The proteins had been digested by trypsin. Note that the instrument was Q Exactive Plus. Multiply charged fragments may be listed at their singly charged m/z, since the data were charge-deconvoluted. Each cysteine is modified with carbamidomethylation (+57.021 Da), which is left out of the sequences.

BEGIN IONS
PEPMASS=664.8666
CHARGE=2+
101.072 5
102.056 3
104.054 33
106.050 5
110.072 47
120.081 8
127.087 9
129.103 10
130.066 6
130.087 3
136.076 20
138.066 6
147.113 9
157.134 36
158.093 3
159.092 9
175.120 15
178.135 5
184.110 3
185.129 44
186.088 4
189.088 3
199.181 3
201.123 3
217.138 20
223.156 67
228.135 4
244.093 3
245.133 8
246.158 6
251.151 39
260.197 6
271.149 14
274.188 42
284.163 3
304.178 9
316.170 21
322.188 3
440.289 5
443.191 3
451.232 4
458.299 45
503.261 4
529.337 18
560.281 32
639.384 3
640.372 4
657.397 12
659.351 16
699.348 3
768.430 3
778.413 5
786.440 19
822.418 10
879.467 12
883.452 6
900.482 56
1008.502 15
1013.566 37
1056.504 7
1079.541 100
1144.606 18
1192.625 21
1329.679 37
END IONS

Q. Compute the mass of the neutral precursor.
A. A neutral mass of 1327.719 Da follows from (m/z − 1.00728) × 2.

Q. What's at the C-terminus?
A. It is lysine (K).

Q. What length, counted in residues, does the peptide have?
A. It contains 12 residues.

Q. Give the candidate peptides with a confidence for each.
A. ALMLNEQAPTLK (99%)

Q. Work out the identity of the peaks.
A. 900.482 -> y8+ | 458.299 -> y4+ | 185.129 -> b2+ | 1013.566 -> y9+ | 157.134 -> a2+ | 104.054 -> imm(M) | 316.170 -> b3+ | 786.440 -> y7+ | 529.337 -> y5+ | 1144.606 -> y10+ | 657.397 -> y6+ | 129.103 -> y1-H2O+ | 147.113 -> y1+ | 260.197 -> y2+ | 883.452 -> y8-NH3+ | 440.289 -> y4-H2O+ | 101.072 -> imm(Q) | 640.372 -> y6-NH3+ | 130.087 -> y1-NH3+ | 102.056 -> imm(E) | 443.191 -> int(NEQA) | 768.430 -> y7-H2O+ | 639.384 -> y6-H2O+

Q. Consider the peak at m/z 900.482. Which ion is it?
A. At m/z 900.482 the ion is y8+, which denotes the last 8 residues (NEQAPTLK), charge 1+.

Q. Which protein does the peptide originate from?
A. D-mannonate oxidoreductase (DP202_19990, A0A330G5J1), residues 326 to 337 (not unique: other genes encoding it, 2).

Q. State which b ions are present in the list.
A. b2 and b3.

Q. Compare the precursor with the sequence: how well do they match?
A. +1.3 ppm, based on a calculated m/z of 664.8658.